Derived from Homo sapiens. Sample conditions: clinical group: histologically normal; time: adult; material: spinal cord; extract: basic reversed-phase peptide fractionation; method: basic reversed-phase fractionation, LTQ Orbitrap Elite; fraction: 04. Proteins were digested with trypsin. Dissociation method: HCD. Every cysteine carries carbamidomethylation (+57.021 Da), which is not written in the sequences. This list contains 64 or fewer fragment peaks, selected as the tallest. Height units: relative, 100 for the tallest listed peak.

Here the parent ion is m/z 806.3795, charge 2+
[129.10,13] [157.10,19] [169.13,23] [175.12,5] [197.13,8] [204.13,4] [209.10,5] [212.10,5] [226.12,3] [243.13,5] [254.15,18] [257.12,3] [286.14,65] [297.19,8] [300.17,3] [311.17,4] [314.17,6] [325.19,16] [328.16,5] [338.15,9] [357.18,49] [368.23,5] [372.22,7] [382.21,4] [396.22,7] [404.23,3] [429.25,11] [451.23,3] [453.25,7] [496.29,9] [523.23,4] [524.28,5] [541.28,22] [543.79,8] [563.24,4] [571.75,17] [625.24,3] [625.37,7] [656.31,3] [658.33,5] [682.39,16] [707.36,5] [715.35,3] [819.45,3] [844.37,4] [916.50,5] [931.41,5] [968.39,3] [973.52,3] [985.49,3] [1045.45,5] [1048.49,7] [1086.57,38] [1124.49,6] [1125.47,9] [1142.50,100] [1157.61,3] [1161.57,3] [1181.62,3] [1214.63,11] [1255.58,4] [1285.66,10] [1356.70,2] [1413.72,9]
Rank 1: (+43.01)-LEAIPNSGMDHTQR
Conf.: 0.99
Other contenders: n/a
PTMs: carbamylation on the N-terminus; Molecular formula: C65H106N22O24S; Explained intensity: 56%; Bonds covered: 11 of 13; Protein: Choline transporter-like protein 1 (SLC44A1, Q8WWI5); Location: 76-89; Order not fixed by the main ion series: G8-M9, T12-Q13
Identified fragments:
129.10  a1
157.10  b1
175.12  y1
212.10  internal-PN
286.14  b2
314.17  internal-EAI
325.19  internal-IPN
357.18  b3
396.22  internal-AIPN
404.23  y3
523.23  y9++
541.28  y4
563.24  y10-NH3++
571.75  y10++
656.31  y5
844.37  y7
931.41  y8
1045.45  y9
1124.49  y10-H2O
1125.47  y10-NH3
1142.50  y10
1255.58  y11